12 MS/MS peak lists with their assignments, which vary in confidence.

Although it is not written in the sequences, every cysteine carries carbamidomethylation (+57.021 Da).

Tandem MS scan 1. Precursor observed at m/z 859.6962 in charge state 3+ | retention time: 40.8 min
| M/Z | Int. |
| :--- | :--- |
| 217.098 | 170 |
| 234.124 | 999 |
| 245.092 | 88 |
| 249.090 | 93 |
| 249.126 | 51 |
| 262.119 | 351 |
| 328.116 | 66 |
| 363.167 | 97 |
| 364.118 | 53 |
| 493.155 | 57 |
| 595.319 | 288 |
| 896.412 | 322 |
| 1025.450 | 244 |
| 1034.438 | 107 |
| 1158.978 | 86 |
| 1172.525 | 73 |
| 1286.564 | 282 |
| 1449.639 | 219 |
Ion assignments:
595.319 y4+
896.412 y7+
1025.450 y8+
1172.525 y9+
1286.564 y10+
1449.639 y11+
1034.438 y17++
262.119 b2+
363.167 b3+
245.092 b2-NH3+
234.124 a2+
249.090 internal TM[Oxidation]
364.118 internal TM[Oxidation]D
Candidates, best first:
1. NFTM[Oxidation]DTESSVYNFEGEDYREK [strong, 90%]
Formula: C110H157N27O43S
Observed mass: 2576.067 Da

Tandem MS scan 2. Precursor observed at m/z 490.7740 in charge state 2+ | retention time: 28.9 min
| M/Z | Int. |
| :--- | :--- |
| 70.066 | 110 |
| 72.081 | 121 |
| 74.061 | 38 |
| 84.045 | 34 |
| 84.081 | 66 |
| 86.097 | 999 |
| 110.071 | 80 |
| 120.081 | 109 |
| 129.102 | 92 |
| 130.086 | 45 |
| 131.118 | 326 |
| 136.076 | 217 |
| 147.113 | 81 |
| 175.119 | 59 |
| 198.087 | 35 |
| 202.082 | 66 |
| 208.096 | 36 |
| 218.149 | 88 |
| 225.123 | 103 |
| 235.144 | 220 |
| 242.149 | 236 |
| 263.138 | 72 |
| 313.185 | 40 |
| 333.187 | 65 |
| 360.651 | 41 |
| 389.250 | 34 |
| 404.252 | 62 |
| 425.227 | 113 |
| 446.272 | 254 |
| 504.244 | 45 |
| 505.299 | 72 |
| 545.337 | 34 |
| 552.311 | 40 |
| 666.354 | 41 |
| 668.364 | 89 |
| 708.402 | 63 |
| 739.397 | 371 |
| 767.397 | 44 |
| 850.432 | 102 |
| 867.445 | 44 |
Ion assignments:
147.113 y1+
218.149 y2+
404.252 y4+
505.299 y5+
668.364 y6+
739.397 y7+
867.445 y8+
242.149 b2+
313.185 b3+
129.102 y1-H2O+
130.086 y1-NH3+
850.432 y8-NH3+
425.227 y8-H2O++
225.123 b2-NH3+
72.081 Imm-V
74.061 Imm-T
84.045 Imm-Q-NH3
84.081 Imm-K-NH3
86.097 Imm-L/I
136.076 Imm-Y
Candidates, best first:
1. LQAYTSVAK [very strong, 99%]
Formula: C44H73N11O14
Observed mass: 979.533 Da

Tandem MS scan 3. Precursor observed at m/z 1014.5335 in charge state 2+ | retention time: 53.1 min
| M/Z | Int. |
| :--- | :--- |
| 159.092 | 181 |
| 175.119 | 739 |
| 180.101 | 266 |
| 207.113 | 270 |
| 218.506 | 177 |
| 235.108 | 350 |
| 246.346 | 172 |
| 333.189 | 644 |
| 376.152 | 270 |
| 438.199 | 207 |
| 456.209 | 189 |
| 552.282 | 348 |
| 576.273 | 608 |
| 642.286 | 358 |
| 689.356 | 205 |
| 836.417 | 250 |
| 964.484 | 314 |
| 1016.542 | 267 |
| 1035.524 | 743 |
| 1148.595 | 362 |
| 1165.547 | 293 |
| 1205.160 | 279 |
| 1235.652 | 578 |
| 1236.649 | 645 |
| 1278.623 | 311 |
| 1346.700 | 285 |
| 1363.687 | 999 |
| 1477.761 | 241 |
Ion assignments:
175.119 y1+
333.189 y3+
576.273 y6+
689.356 y7+
836.417 y8+
964.484 y9+
1035.524 y10+
1148.595 y11+
1235.652 y12+
1363.687 y13+
235.108 b2+
552.282 b5+
207.113 a2+
1236.649 y12+ M+1
Candidates, best first:
1. AYIGFIQSLAQFLGADASR [very strong, 99%]
Formula: C93H142N24O27
Observed mass: 2027.052 Da

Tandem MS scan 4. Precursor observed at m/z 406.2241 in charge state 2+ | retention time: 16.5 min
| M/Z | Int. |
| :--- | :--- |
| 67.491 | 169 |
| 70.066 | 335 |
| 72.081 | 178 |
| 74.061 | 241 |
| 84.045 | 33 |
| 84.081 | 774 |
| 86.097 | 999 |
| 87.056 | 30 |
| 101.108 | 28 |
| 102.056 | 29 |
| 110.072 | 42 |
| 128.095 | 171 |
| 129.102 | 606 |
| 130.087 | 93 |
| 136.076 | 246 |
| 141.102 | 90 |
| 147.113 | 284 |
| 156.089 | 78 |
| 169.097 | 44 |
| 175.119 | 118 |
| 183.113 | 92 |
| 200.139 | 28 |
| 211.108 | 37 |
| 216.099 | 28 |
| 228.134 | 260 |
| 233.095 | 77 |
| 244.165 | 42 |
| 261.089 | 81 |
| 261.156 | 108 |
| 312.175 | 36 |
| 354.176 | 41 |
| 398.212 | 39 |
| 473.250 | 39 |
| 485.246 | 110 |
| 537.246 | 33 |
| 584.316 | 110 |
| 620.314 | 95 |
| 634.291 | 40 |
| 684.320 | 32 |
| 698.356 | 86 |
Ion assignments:
147.113 y1+
261.156 y2+
398.212 y3+
485.246 y4+
584.316 y5+
698.356 y6+
228.134 b2+
129.102 y1-H2O+
130.087 y1-NH3+
211.108 b2-NH3+
200.139 a2+
72.081 Imm-V
84.081 Imm-K-NH3
86.097 Imm-L/I
87.056 Imm-N
101.108 Imm-K
110.072 Imm-H
Candidates, best first:
1. LNVSHNK [very strong, 99%]
Formula: C34H58N12O11
Observed mass: 810.434 Da

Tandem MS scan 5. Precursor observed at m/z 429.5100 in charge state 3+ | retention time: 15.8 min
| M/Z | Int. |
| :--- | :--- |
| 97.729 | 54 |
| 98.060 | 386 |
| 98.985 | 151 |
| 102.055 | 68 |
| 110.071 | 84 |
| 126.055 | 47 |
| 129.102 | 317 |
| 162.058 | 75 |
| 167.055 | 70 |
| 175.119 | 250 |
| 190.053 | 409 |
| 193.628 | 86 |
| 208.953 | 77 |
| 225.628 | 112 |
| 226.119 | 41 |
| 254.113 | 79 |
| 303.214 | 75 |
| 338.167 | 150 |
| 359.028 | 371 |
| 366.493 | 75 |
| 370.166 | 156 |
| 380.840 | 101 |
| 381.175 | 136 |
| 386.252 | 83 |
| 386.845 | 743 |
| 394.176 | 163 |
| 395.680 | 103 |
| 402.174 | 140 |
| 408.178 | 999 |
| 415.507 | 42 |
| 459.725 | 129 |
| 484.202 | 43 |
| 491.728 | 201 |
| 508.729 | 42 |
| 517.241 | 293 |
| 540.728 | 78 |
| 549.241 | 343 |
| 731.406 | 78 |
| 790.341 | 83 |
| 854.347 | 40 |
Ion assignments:
175.119 y1+
303.214 y2+
225.628 y3++
370.166 y5++
854.347 y6+
491.728 y7++
549.241 y8++
366.493 y8+++
190.053 b1+
386.252 y3-CH4SO+
193.628 y3-CH4SO++
338.167 y5-CH4SO++
459.725 y7-CH4SO++
517.241 y8-CH4SO++
540.728 y8-NH3++
484.202 b4-CH4SO+
162.058 a1+
408.178 parent-CH4SO+++
102.055 Imm-E
Candidates, best first:
1. [Acetyl]-M[Oxidation]DKDCEM[Oxidation]KR [very strong, 99%]
Formula: C48H83N15O20S3
Observed mass: 1285.508 Da

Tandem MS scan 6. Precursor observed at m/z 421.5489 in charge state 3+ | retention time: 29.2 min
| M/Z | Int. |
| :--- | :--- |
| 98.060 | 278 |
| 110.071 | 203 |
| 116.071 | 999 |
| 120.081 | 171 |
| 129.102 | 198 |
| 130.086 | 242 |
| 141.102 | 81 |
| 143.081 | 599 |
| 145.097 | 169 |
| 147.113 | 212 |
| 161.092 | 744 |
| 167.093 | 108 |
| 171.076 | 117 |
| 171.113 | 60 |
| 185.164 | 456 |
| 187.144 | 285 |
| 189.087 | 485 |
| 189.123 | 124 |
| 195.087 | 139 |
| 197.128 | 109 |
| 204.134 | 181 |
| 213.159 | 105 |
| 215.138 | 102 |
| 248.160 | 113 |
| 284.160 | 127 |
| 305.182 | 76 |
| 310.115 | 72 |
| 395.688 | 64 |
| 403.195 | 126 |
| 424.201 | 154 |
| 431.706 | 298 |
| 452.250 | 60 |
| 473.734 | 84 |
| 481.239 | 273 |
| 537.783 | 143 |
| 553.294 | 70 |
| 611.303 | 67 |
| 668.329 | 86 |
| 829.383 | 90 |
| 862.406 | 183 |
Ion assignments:
481.239 y7++
537.783 y8++
189.087 b2+
171.076 b2-H2O+
284.160 b3-H2O+
161.092 a2+
Candidates, best first:
1. TSLCAIWQQR [weak, 55%]
2. TSLNCKKHM[Oxidation]K [very weak, 20%]
The fragments do not clearly separate these candidates.
Observed mass: 1261.625 Da

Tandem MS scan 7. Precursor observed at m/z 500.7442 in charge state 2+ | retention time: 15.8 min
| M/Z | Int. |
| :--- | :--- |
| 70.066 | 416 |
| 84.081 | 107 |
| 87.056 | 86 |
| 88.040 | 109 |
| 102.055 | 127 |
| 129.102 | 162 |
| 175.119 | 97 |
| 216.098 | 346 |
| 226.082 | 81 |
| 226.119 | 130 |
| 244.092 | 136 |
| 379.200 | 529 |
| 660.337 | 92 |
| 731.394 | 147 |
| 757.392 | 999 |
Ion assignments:
175.119 y1+
660.337 y5+
757.392 y6+
379.200 y6++
244.092 b2+
226.082 b2-H2O+
87.056 a1+
216.098 a2+
70.066 Imm-P
102.055 Imm-E
Candidates, best first:
1. NEPTQQQR [strong, 90%]
Formula: C39H65N15O16
Observed mass: 999.474 Da

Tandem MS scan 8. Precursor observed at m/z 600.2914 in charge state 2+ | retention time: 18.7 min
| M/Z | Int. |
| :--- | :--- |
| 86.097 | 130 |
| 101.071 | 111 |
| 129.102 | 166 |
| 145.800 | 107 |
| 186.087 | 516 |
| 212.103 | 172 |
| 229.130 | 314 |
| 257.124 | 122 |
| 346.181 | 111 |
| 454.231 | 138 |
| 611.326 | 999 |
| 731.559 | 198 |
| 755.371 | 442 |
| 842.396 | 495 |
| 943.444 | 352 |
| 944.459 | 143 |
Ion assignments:
346.181 y3+
611.326 y6+
755.371 y8+
842.396 y9+
943.444 y10+
186.087 b3+
257.124 b4+
101.071 a2+
229.130 a4+
Candidates, best first:
1. GAGATSGSPPAGRN [strong, 90%]
Formula: C47H78N18O19
Observed mass: 1198.568 Da

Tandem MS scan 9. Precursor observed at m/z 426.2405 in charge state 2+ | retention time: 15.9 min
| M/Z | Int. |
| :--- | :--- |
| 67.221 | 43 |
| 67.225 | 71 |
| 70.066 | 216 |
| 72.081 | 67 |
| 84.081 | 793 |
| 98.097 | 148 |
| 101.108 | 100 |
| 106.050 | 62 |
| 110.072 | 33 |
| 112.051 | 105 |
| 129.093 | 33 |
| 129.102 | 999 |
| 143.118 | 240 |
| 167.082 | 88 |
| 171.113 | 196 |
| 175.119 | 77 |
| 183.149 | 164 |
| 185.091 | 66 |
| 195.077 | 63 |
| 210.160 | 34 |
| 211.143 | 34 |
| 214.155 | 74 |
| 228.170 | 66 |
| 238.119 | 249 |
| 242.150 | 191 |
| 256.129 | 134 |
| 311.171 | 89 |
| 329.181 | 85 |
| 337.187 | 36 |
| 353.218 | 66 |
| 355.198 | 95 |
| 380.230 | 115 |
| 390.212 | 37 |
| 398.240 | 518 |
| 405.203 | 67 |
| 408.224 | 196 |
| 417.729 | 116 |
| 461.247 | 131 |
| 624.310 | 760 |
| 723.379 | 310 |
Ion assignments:
175.119 y1+
390.212 y3+
461.247 y4+
624.310 y5+
723.379 y6+
228.170 b2+
210.160 b2-H2O+
211.143 b2-NH3+
101.108 a1+
417.729 parent-NH3++
72.081 Imm-V
84.081 Imm-K-NH3
Candidates, best first:
1. KVYASQR [very strong, 99%]
Formula: C37H62N12O11
Observed mass: 850.466 Da

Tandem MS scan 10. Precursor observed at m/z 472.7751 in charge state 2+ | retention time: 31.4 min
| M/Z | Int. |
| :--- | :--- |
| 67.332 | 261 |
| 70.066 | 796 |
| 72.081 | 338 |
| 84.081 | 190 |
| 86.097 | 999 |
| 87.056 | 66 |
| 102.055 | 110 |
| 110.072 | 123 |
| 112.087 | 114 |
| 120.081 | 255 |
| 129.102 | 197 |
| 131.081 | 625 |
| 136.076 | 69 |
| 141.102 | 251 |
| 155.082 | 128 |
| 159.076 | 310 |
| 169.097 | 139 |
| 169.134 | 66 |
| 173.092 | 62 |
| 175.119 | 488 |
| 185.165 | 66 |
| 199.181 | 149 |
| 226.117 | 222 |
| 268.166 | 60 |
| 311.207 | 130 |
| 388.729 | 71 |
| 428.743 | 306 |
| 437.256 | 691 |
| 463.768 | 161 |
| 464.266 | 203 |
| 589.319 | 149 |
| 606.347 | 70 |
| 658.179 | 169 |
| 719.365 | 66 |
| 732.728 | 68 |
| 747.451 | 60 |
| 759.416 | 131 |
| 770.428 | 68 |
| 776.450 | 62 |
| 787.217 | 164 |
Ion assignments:
175.119 y1+
606.347 y5+
776.450 y7+
388.729 y7++
437.256 y8++
169.097 b2+
226.117 b3+
770.428 b8+
589.319 y5-NH3+
759.416 y7-NH3+
428.743 y8-NH3++
141.102 a2+
463.768 parent-H2O++
464.266 parent-NH3++
155.082 internal PG
268.166 internal PGL
70.066 Imm-P
86.097 Imm-L/I
112.087 Imm-R-NH3
120.081 Imm-F
Candidates, best first:
1. APGLGAFRR [very strong, 98%]
Formula: C42H69N15O10
Observed mass: 943.536 Da

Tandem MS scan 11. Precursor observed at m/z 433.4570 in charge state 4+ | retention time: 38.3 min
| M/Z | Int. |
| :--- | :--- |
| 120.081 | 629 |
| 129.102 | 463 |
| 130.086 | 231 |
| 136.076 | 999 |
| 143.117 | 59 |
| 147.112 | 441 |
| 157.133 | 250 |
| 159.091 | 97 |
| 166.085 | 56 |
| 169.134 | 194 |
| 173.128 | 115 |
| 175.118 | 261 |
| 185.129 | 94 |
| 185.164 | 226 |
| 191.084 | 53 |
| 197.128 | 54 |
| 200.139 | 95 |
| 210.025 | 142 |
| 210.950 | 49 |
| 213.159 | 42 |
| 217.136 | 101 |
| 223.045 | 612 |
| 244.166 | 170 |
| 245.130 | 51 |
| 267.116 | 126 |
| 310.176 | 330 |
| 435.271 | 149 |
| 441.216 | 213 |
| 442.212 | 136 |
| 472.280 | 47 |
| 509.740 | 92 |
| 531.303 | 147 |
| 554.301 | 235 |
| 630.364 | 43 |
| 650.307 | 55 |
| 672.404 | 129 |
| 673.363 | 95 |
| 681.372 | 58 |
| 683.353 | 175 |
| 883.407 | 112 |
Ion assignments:
147.112 y1+
310.176 y2+
441.216 y3+
554.301 y4+
883.407 b9+
442.212 b9++
129.102 y1-H2O+
130.086 y1-NH3+
191.084 a2+
136.076 Imm-Y
Candidates, best first:
1. MSGKHDVGAYMLMYK [strong, 90%]
Formula: C76H119N19O21S3
Observed mass: 1729.799 Da

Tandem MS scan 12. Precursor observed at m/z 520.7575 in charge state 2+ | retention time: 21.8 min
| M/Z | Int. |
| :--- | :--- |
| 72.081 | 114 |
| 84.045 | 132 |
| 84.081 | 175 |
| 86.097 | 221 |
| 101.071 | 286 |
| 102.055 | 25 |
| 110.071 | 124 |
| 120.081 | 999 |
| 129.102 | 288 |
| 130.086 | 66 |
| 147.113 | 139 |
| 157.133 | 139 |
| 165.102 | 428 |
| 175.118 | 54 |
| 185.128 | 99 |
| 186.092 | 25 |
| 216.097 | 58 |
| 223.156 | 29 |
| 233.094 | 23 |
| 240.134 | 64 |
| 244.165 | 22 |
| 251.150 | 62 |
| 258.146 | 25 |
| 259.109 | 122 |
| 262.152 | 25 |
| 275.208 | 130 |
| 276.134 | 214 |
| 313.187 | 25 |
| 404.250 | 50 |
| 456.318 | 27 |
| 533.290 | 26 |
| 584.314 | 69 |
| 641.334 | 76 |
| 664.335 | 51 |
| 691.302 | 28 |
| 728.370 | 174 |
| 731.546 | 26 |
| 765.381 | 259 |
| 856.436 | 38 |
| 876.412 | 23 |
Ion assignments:
147.113 y1+
275.208 y2+
404.250 y3+
533.290 y4+
664.335 y5+
765.381 y6+
276.134 b2+
129.102 y1-H2O+
130.086 y1-NH3+
258.146 y4-H2O++
876.412 y7-NH3+
259.109 b2-NH3+
233.094 internal TM
84.045 Imm-E-H2O
84.081 Imm-K-NH3
101.071 Imm-Q
102.055 Imm-E
120.081 Imm-F
Candidates, best first:
1. FQTMEEKK [very strong, 99%]
Formula: C45H73N11O15S
Observed mass: 1039.500 Da

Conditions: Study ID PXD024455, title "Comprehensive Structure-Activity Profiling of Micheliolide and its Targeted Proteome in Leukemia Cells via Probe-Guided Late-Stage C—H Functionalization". Source species: Homo sapiens. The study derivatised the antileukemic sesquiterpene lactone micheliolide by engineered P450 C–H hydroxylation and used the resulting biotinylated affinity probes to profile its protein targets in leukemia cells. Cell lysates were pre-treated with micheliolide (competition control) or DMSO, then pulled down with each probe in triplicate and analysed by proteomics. Cleaved with trypsin. Precursors were fragmented using HCD; instrument: Q Exactive Plus.